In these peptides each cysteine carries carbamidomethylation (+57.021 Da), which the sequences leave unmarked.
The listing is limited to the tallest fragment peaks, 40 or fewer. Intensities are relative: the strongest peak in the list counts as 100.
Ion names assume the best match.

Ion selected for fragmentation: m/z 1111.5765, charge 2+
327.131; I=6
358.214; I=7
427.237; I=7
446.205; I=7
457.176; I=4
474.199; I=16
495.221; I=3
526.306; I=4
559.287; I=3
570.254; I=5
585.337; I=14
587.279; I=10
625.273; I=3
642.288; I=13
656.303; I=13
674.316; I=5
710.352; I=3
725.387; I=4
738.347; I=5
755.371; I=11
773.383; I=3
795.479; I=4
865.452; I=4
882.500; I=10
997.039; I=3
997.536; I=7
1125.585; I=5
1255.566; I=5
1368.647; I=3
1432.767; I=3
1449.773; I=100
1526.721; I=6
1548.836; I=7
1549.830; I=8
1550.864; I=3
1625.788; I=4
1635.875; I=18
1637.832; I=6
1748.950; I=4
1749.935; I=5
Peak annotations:
327.131: b3
358.214: int PFL
446.205: a4
457.176: b4-NH3
474.199: b4
559.287: a5
570.254: b5-NH3
585.337: y5
587.279: b5
656.303: b6-H2O
674.316: b6
725.387: y13^2
755.371: b7-H2O
773.383: b7
795.479: y7
882.500: y8
997.039: y18^2
997.536: y9
1125.585: y10
1432.767: y13-NH3
1449.773: y13
1548.836: y14
1549.830: y14 iso1
1635.875: y15
1637.832: b15
1748.950: y16
First choice: DNPFLSVPNLQDSPIPEALR
ID confidence: 99%
Next best: nothing close
Modifications: none
Calculated mass: 2221.1379 Da
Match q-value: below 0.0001
Source protein: Serine/threonine protein phosphatase, 2C family (MXAN_5349, Q1D1H4)
Likely interfering peptide: ELQDIVSALGCGIGSDFDISK/2 at m/z 1112.54, with y12 1255.566, y13 1368.647, y15 1526.721, y16 1625.788

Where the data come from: Taxonomy: Myxococcus xanthus DK 1622. Sample details: strain: DK1622 background; material: cells. The proteins had been digested by trypsin. Instrument and fragmentation method: Orbitrap Exploris 480, HCD.